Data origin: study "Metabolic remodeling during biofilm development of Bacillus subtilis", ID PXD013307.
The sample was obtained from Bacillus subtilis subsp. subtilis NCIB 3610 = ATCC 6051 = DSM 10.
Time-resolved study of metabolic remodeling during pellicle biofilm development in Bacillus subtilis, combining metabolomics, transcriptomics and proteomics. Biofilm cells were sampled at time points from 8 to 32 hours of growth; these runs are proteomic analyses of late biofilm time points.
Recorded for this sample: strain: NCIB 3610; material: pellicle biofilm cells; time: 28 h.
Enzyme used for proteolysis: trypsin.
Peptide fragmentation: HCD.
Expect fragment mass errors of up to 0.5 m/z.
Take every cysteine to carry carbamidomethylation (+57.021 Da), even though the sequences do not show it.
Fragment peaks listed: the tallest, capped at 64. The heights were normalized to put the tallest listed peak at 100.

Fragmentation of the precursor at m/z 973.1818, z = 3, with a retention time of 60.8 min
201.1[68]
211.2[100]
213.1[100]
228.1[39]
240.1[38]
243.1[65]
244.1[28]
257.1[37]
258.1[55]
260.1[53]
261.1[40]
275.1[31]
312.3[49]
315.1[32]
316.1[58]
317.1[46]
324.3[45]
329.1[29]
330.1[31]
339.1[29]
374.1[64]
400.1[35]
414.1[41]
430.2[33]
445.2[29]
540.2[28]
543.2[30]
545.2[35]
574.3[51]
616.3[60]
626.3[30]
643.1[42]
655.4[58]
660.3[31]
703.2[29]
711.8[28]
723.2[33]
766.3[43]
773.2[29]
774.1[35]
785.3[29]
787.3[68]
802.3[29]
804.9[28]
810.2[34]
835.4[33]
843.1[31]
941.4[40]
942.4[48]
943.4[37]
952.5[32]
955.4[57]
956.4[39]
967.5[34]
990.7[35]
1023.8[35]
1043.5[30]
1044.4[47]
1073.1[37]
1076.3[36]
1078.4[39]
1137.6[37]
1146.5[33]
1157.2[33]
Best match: VLVSDKMSNDGLQPLIESDFIEIVQK, probable
Modified residues: none | Calculated monoisotopic mass: 2916.5154 Da | Precursor mass error: +2.8 ppm | Matched intensity: 20% | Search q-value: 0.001 | Protein match: D-3-phosphoglycerate dehydrogenase (serA, P35136) | Protein positions: 4-29 | Taxon: Bacillus subtilis | Neutral mass: 2916.524 Da | Order not shown by the fragments: V1-L2, V3-D5, K6-M7, S8-D10, L12-Q13, P14-E17, S18-I21, E22-I23, Q25-K26
Fragment assignments: 275.1: y_2+, 374.1: y_3+, 616.3: y_5+, 1078.4: y_9+, 540.2: y_9++, 766.3: y_13++, 1073.1: y_19++, 802.3: y_21+++, 213.1: b_2+, 773.2: b_7+, 545.2: b_10++, 1146.5: b_11+